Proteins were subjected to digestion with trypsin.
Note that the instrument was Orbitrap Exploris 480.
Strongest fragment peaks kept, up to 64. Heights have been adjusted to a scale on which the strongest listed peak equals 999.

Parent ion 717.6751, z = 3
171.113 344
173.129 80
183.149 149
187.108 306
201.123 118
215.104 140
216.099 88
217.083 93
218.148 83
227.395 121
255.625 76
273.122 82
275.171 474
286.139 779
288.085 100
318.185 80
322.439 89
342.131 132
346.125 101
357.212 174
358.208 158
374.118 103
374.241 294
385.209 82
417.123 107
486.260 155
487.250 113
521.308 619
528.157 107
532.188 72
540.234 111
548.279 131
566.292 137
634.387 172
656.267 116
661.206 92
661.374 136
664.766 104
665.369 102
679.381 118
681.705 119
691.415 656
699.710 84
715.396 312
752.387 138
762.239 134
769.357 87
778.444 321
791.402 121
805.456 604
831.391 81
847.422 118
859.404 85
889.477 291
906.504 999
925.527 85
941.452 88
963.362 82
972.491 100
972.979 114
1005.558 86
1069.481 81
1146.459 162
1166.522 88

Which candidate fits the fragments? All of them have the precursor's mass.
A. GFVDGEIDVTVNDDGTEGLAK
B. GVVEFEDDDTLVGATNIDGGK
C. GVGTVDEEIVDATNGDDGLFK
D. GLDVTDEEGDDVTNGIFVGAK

D; GLDVTDEEGDDVTNGIFVGAK.

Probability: 99%
Peak assignments: 171.113 b2; 187.108 internal DV-CO; 201.123 y2-NH3; 215.104 internal DV; 216.099 internal TN; 217.083 internal TD; 218.148 y2; 273.122 internal TNG; 275.171 y3; 286.139 b3; 288.085 internal GDD; 346.125 internal TDE; 357.212 y4-NH3; 374.118 internal DEE; 374.241 y4; 385.209 b4; 417.123 internal EGDD; 486.260 b5; 521.308 y5; 634.387 y6; 691.415 y7; 805.456 y8; 889.477 y9-NH3; 906.504 y9; 1005.558 y10; 1146.459 b11
Probably co-isolated: IDLHSIVPIGQDPHEYEPLPEDVKK, 4+, precursor 717.88. Ions: 566.292 b5; 679.381 b6; 715.396 y6; 778.444 b7